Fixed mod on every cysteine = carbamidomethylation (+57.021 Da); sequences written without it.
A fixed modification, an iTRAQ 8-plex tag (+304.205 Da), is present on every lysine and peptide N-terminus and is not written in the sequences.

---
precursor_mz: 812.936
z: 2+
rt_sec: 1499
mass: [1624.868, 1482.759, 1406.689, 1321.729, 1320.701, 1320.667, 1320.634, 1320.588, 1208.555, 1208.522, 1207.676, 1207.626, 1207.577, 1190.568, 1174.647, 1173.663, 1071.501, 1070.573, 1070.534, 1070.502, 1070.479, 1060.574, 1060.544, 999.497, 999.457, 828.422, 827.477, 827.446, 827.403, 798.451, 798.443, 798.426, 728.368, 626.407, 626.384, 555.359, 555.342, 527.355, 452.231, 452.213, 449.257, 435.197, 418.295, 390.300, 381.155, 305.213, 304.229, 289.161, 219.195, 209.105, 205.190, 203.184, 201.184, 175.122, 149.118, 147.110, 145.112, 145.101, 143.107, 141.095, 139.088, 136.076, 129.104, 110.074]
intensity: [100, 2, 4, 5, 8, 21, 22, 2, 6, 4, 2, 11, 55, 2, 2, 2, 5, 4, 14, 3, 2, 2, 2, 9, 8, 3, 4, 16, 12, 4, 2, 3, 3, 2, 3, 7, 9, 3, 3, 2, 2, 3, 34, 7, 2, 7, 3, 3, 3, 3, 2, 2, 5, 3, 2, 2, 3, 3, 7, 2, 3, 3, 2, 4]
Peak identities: y1 +R 175.122, y3 +GG 289.161, y4 +Y 452.231, y6 +YL 728.368, y7 +V 827.446, y9 +GD 999.497, y10 +A 1070.534, y11 +H 1207.577, b1 +I 418.295, b2 +H 555.359, b3 +A 626.384, b5 +GD 798.443, b6^2 +V 449.257, b7 +Y 1060.574, b8 +L 1173.663, y4-NH3 435.197, y11-NH3 1190.568, a1 390.300, a2 527.355, internal HAGD 381.155, imm(H) 110.074, imm(Y) 136.076, whole tag 305.213
Likeliest peptide: IHAGDVYLYGGR (0.99)
Mods: only the fixed ones | Elemental formula: C67[13C]7H113N20[15N]O20 | Calculated mass: 1623.8676 Da | Intensity explained: 39% | Bonds covered: 9 of 11 | Observed mass: 1623.857 Da | Order not shown by the fragments: G4-D5

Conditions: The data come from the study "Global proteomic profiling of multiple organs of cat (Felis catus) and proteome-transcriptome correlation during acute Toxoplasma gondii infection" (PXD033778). This sample is of Felis catus origin. The protease here was trypsin. Instrument = TripleTOF 5600.